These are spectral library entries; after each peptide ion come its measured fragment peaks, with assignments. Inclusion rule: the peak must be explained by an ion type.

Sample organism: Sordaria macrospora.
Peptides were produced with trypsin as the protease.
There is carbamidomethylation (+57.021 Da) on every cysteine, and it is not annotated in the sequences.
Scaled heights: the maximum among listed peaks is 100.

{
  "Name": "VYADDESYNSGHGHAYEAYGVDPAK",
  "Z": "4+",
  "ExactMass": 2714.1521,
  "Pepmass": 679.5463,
  "data": [[187.069, 8, "internal-AD"], [207.112, 19, "internal-YA-CO"], [218.149, 7, "y2"], [231.061, 7, "internal-DD"], [235.107, 9, "internal-YA"], [235.144, 98, "a2"], [245.076, 11, "internal-DE"], [263.139, 31, "b2"], [302.098, 14, "internal-ADD"], [315.202, 100, "y3"], [332.107, 5, "internal-DES"], [360.102, 7, "internal-DDE"], [430.229, 12, "y4"], [586.320, 26, "y6"], [749.386, 24, "y7"], [820.423, 16, "y8"], [949.466, 11, "y9"], [1112.520, 20, "y10"], [1183.568, 10, "y11"], [1377.623, 10, "y13"], [1658.744, 13, "y16"], [1772.803, 21, "y17"], [1935.855, 37, "y18"], [2022.889, 55, "y19"], [2151.908, 14, "y20"], [2266.933, 16, "y21"], [2381.959, 11, "y22"]]
}
Assignment confidence: near certain

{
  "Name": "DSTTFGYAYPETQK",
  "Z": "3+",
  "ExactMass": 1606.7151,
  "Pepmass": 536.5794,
  "data": [[120.081, 10, "Imm-F"], [129.102, 8, "y1-H2O"], [130.086, 3, "y1-NH3"], [136.076, 95, "Imm-Y"], [147.113, 5, "y1"], [175.071, 7, "a2"], [203.066, 4, "b2"], [227.103, 6, "internal-PE"], [230.113, 4, "internal-TQ"], [258.145, 4, "y2-NH3"], [275.171, 3, "y2"], [286.103, 3, "b3-H2O"], [328.150, 5, "internal-PET"], [376.219, 15, "y3"], [387.150, 4, "b4-H2O"], [456.209, 6, "internal-PETQ"], [487.249, 3, "y4-H2O"], [505.264, 6, "y4"], [584.306, 6, "y5-H2O"], [602.315, 100, "y5"], [609.250, 3, "b6"], [765.377, 16, "y6"], [836.417, 10, "y7"], [1056.506, 4, "y9"]]
}
Assignment confidence: near certain

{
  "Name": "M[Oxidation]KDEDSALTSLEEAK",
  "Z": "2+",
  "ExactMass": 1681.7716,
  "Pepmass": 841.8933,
  "data": [[129.102, 37, "y1-H2O"], [130.086, 7, "y1-NH3"], [147.113, 15, "y1"], [212.139, 31, "b2-CH4SO"], [218.150, 29, "y2"], [276.137, 30, "b2"], [327.165, 8, "b3-CH4SO"], [329.181, 13, "y3-H2O"], [347.193, 13, "y3"], [391.164, 21, "b3"], [476.235, 21, "y4"], [520.204, 10, "b4"], [571.234, 8, "b5-CH4SO"], [589.318, 11, "y5"], [635.234, 20, "b5"], [676.351, 30, "y6"], [768.375, 13, "y14++"], [777.397, 45, "y7"], [793.300, 8, "b7"], [809.893, 63, "parent-CH4SO++"], [832.885, 17, "parent-H2O++"], [890.482, 33, "y8"], [906.386, 15, "b8"], [961.518, 31, "y9"], [1048.552, 58, "y10"], [1163.576, 42, "y11"], [1292.620, 45, "y12"], [1336.591, 6, "b12"], [1389.635, 7, "y13-H2O"], [1407.646, 100, "y13"], [1465.642, 9, "b13"], [1536.672, 7, "b14"]]
}
Assignment confidence: near certain

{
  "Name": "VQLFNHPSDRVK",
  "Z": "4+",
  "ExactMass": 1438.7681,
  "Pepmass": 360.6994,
  "data": [[101.070, 3, "Imm-Q"], [110.071, 44, "Imm-H"], [120.081, 44, "Imm-F"], [129.103, 7, "y1-H2O"], [130.086, 3, "y1-NH3"], [147.113, 5, "y1"], [211.107, 8, "b2-NH3"], [224.113, 6, "internal-NH-CO"], [228.134, 9, "b2"], [252.109, 19, "internal-NH"], [351.200, 12, "y6++"], [399.177, 16, "internal-FNH"], [402.282, 6, "y3"], [410.725, 4, "y7-H2O++"], [419.729, 8, "y7++"], [476.754, 8, "y8++"], [541.772, 3, "y9-NH3++"], [550.288, 19, "y9++"], [587.318, 3, "y5-NH3"], [604.343, 19, "y5"], [683.377, 8, "y6-H2O"], [684.367, 5, "y6-NH3"], [701.393, 100, "y6"], [838.449, 5, "y7"]]
}
Assignment confidence: near certain

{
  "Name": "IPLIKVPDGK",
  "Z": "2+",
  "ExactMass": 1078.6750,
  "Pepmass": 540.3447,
  "data": [[84.081, 9, "Imm-K-NH3"], [86.097, 49, "Imm-L/I"], [129.102, 22, "y1-H2O"], [130.086, 4, "y1-NH3"], [147.113, 9, "y1"], [183.149, 41, "a2"], [186.123, 7, "y2-H2O"], [204.134, 64, "y2"], [211.144, 53, "b2"], [242.185, 4, "internal-IK"], [324.228, 25, "b3"], [398.202, 7, "y4-H2O"], [409.318, 5, "a4"], [416.213, 42, "y4"], [435.275, 5, "y8++"], [437.311, 5, "b4"], [452.322, 8, "internal-PLIK"], [454.337, 6, "internal-LIKV"], [474.797, 9, "y9-H2O++"], [483.802, 100, "y9++"], [497.272, 4, "y5-H2O"], [515.282, 17, "y5"], [551.390, 21, "internal-PLIKV"], [643.376, 31, "y6"], [664.475, 9, "b6"], [756.459, 43, "y7"], [869.543, 25, "y8"], [876.557, 8, "b8"], [966.594, 11, "y9"]]
}
Assignment confidence: near certain